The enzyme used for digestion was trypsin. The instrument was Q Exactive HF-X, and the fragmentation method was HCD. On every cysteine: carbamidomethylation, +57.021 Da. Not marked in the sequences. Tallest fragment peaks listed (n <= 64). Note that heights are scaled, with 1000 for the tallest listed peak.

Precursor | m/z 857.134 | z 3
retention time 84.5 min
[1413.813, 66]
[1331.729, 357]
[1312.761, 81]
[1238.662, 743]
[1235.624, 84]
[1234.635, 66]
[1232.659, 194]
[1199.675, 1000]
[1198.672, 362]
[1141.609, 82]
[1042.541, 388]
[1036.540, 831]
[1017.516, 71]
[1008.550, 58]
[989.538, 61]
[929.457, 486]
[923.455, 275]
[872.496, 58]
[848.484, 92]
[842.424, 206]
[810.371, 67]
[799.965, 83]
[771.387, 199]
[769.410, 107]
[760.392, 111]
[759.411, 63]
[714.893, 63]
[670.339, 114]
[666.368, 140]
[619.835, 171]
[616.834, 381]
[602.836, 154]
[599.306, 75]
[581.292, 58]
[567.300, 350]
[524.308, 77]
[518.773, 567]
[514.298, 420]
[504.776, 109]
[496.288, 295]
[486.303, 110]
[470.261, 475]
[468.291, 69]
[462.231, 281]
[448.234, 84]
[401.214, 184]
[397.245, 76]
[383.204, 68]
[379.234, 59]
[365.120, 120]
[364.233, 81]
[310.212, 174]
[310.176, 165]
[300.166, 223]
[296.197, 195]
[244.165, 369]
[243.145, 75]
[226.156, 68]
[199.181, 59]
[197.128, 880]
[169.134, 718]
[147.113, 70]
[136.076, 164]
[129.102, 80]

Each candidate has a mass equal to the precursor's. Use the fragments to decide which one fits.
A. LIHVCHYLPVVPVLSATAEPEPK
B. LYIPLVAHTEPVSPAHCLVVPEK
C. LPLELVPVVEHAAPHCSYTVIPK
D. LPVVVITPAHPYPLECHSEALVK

Result: A, LIHVCHYLPVVPVLSATAEPEPK.

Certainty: secure, 99%
Explained peaks: 147.11: y1 +K, 244.17: y2 +P, 470.26: y4 +PE, 599.31: y5 +E, 670.34: y6 +A, 771.39: y7 +T, 842.42: y8 +A, 929.46: y9 +S, 1042.54: y10 +L, 1141.61: y11 +V, 1238.66: y12 +P, 619.84: y12(2+), 364.23: b3 +LIH, 760.39: b6 +VCH, 923.46: b7 +Y, 462.23: b7(2+), 1036.54: b8 +L, 518.77: b8(2+), 567.30: b9(2+) +P, 1232.66: b10 +V, 616.83: b10(2+), 1331.73: b11 +V, 666.37: b11(2+), 714.89: b12(2+) +P, 129.10: y1-H2O, 226.16: y2-H2O, 581.29: y5-H2O, 199.18: a2, 1008.55: a8, 169.13: internal PV-CO, 197.13: internal PV, 296.20: internal PVV, 310.21: internal LPV, 397.25: internal PVLS, 136.08: imm(Y)